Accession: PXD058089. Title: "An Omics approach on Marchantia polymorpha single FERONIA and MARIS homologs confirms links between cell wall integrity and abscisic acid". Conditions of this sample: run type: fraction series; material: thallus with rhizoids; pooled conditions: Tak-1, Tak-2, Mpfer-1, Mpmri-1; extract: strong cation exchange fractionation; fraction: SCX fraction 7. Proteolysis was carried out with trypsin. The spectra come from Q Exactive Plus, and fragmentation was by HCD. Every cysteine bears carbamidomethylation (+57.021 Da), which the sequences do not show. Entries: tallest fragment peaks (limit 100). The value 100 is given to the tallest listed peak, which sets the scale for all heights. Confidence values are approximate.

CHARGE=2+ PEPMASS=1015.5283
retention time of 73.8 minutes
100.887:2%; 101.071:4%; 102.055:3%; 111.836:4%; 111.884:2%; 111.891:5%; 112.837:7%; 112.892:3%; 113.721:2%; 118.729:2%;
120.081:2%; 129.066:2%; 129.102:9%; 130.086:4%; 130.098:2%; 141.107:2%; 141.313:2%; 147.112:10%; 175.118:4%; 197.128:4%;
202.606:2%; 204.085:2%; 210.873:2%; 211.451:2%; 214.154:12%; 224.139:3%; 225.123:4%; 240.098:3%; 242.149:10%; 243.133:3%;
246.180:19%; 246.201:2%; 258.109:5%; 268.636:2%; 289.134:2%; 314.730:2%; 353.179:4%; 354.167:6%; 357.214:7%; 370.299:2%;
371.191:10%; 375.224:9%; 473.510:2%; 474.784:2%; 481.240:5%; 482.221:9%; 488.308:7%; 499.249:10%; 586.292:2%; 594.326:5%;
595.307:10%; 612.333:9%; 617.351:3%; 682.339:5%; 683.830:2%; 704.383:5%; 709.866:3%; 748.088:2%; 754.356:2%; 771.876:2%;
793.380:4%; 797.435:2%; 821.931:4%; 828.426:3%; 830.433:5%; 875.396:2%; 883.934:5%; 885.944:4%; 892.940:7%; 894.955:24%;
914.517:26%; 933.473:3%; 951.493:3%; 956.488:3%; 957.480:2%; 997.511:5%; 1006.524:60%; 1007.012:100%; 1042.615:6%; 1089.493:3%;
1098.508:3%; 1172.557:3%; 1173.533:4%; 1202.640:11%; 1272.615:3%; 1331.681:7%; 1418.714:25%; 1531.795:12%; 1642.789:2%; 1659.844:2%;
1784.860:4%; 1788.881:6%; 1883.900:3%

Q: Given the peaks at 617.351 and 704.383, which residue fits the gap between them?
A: Gap 87.032: serine (S), residue mass 87.032.

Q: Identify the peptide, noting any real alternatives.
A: {"QIEQLSECKPLSEIEVK": "confident, 99%"}

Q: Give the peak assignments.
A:
ion	m/z
a1	101.071
immonium E	102.055
y1-18	129.102
y1-17	130.086
y1	147.112
a2	214.154
b2-18	224.139
b2-17	225.123
internal-EQ-18	240.098
b2	242.149
internal-IE	243.133
y2	246.180
internal-EQ	258.109
internal-CK	289.134
b3-18	353.179
b3-17	354.167
y3-18	357.214
b3	371.191
y3	375.224
b4-18	481.240
b4-17	482.221
y4	488.308
b4	499.249
b5-18	594.326
b5-17	595.307
b5	612.333
y5	617.351
b6-17	682.339
y6	704.383
y12^2	709.866
b13^2	771.876
y14-17^2	821.931
y14^2	830.433
b15-18^2	883.934
y15-18^2	885.944
b15^2	892.940
y15^2	894.955
y8	914.517
b16-18^2	933.473
y16^2	951.493
prec-18^2	1006.524
prec-17^2	1007.012
y9	1042.615
b9-18	1098.508
y10	1202.640
y11	1331.681
y12	1418.714
y13	1531.795
y14	1659.844
b15	1784.860
y15	1788.881

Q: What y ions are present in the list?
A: y1, y2, y3, y4, y5, y6, y8, y9, y10, y11, y12, y13, y14, y15 and y16.

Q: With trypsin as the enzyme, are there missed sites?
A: None.

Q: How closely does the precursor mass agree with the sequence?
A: Theory gives m/z 1015.5274; the error is then +0.9 ppm.